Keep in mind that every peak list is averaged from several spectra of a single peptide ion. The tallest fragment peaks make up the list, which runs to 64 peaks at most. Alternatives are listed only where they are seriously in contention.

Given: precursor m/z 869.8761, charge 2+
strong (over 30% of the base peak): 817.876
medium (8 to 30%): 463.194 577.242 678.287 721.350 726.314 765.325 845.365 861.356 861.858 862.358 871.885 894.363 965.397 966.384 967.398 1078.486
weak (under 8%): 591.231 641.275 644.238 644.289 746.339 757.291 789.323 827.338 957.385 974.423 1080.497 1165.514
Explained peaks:
y3: 463.194
y4: 577.242
y5: 678.287
y6: 765.325
y7: 894.363
y8: 965.397
y9: 1078.486
y10: 1165.514
y13++: 726.314
b8: 845.365
b9: 974.423
b6-NH3: 644.238
b7-NH3: 757.291
b8-H2O: 827.338
b9-NH3: 957.385
precursor-NH3++: 861.356
precursor-NH3++ iso1: 861.858
precursor-NH3++ iso2: 862.358
y8 iso1: 966.384
y8 iso2: 967.398
Proposed sequence: WTGDNSLAESTNC(cam)QR
Conf.: 0.99
Other possibilities: nothing close
Mods: carbamidomethylation on C13 | Formula: C69H107N23O28S | Matched intensity: 58% | Backbone bonds with an ion: 9 of 14 | Order taken from the database: W1-T2, G3-N5, C13-R15

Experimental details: The sample was taken from Zea mays. The peptide ions were fragmented by CID.